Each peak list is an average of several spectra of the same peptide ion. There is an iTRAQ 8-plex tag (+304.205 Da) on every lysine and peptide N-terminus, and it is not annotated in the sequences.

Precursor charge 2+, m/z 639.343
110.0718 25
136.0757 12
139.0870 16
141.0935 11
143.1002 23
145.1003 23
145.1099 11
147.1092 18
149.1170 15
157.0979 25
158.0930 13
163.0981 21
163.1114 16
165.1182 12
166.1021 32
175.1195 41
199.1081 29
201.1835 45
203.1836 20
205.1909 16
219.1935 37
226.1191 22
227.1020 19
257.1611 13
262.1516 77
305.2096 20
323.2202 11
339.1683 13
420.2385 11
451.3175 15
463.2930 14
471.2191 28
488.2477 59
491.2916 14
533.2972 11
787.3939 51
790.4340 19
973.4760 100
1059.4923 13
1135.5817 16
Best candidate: WGLEPESR (confident)
Elemental formula: C50[13C]7H88N15[15N]O17
Calculated mass: 1276.6719 Da
Matched intensity: 34%
Bonds covered: 4 of 7
Protein: 2Fe-2S ferredoxin (fdx, P0A9R4)
Residues the ladder does not order: G2-E4, P5-E6
Fragment ions:
m/z 262.1516: y2
m/z 488.2477: y4
m/z 787.3939: y7
m/z 175.1195: y1
m/z 471.2191: y4-NH3
m/z 305.2096: cleaved tag
m/z 790.4340: b4
m/z 463.2930: a1
m/z 491.2916: b1
m/z 158.0930: y1-NH3

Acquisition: Sample species: Escherichia coli. Acquired with HCD fragmentation.